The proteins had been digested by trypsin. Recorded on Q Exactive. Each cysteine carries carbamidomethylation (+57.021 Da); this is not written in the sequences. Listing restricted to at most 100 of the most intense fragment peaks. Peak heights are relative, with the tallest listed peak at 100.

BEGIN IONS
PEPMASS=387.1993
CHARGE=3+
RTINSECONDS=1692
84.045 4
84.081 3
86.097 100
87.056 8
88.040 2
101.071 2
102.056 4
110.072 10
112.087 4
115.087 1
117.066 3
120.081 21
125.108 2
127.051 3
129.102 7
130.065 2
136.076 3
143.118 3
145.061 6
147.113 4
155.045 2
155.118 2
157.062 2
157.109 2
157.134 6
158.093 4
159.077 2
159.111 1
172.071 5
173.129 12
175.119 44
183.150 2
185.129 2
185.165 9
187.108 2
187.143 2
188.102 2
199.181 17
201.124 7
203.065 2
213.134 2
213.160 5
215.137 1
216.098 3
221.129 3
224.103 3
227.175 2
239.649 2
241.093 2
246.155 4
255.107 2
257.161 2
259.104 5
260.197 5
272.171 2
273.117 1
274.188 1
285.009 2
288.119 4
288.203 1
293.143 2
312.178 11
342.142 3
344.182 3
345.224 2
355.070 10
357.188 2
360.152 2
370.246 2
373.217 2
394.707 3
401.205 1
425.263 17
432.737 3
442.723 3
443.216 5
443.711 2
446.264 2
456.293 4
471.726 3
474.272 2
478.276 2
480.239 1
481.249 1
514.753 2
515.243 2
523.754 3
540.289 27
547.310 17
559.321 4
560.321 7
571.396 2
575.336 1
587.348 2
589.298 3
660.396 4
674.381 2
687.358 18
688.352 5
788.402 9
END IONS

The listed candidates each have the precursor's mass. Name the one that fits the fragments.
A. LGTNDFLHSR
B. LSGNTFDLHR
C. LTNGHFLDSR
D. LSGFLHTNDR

B, namely LSGNTFDLHR. b and y ions matched to peaks: 2 for A, 12 for B, 3 for C and 4 for D.

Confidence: 0.99
Peak labels: 86.097 (imm L/I), 87.056 (imm N), 88.040 (imm D), 110.072 (imm H), 112.087 (imm R-17), 117.066 (SG-28 internal), 120.081 (imm F), 127.051 (SG-18 internal), 145.061 (SG internal), 157.109 (y1-18), 158.093 (y1-17), 172.071 (GN internal), 173.129 (a2), 175.119 (y1), 188.102 (NT-28 internal), 201.124 (b2), 213.134 (y3(2+)), 216.098 (NT internal), 241.093 (SGN-18 internal), 259.104 (SGN internal), 312.178 (y2), 344.182 (y5(2+)), 360.152 (SGNT internal), 394.707 (y6(2+)), 425.263 (y3), 442.723 (y7-18(2+)), 443.216 (y7-17(2+)), 471.726 (y8-17(2+)), 480.239 (y8(2+)), 514.753 (y9-18(2+)), 515.243 (y9-17(2+)), 523.754 (y9(2+)), 540.289 (y4), 687.358 (y5), 788.402 (y6)